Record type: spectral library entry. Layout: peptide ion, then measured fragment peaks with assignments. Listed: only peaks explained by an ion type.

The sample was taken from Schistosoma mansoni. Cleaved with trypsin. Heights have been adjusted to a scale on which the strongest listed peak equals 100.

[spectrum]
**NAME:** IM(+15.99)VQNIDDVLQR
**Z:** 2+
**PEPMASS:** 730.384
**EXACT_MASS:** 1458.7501
M/Z & Rel. Int. & Ion \\
101.070 & 6 & immonium Q \\
175.119 & 16 & y1 \\
197.129 & 12 & b2-CH4SO \\
200.140 & 11 & int. VQ-CO \\
219.116 & 9 & int. M(+15.99)V-CO \\
228.134 & 10 & int. VQ \\
247.111 & 5 & int. M(+15.99)V \\
261.127 & 57 & b2 \\
296.197 & 5 & b3-CH4SO \\
303.177 & 8 & y2 \\
342.179 & 3 & int. VQN \\
360.195 & 10 & b3 \\
375.169 & 4 & int. M(+15.99)VQ \\
416.262 & 10 & y3 \\
515.330 & 29 & y4 \\
602.300 & 3 & b5 \\
630.357 & 29 & y5 \\
745.384 & 41 & y6 \\
858.468 & 27 & y7 \\
955.485 & 7 & y8-NH3 \\
972.510 & 72 & y8 \\
1082.560 & 9 & y9-H2O \\
1083.545 & 33 & y9-NH3 \\
1100.573 & 40 & y9 \\
1182.611 & 3 & y10-NH3 \\
1199.637 & 100 & y10 \\
Probability: 0.99

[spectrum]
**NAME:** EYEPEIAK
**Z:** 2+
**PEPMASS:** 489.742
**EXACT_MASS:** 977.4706
M/Z & Rel. Int. & Ion \\
70.066 & 45 & immonium P \\
84.045 & 35 & immonium E-H2O \\
84.081 & 15 & immonium K-NH3 \\
86.097 & 74 & immonium L/I \\
102.055 & 76 & a1 \\
129.102 & 23 & y1-H2O \\
130.086 & 11 & y1-NH3 \\
136.076 & 60 & immonium Y \\
147.113 & 23 & y1 \\
157.133 & 54 & int. IA-CO \\
185.129 & 16 & int. IA \\
199.108 & 12 & int. EP-CO \\
200.139 & 3 & y2-H2O \\
209.092 & 3 & int. EP-H2O \\
215.140 & 3 & int. EI-CO \\
218.150 & 29 & y2 \\
227.103 & 55 & int. EP \\
243.135 & 3 & int. EI \\
265.118 & 38 & a2 \\
275.102 & 16 & b2-H2O \\
293.113 & 5 & b2 \\
331.234 & 28 & y3 \\
338.135 & 16 & int. EPE-H2O \\
340.187 & 31 & int. PEI \\
356.145 & 8 & int. EPE \\
411.224 & 12 & int. PEIA \\
442.266 & 6 & y4-H2O \\
460.277 & 12 & y4 \\
557.329 & 100 & y5 \\
668.361 & 30 & y6-H2O \\
686.372 & 12 & y6 \\
Probability: 0.99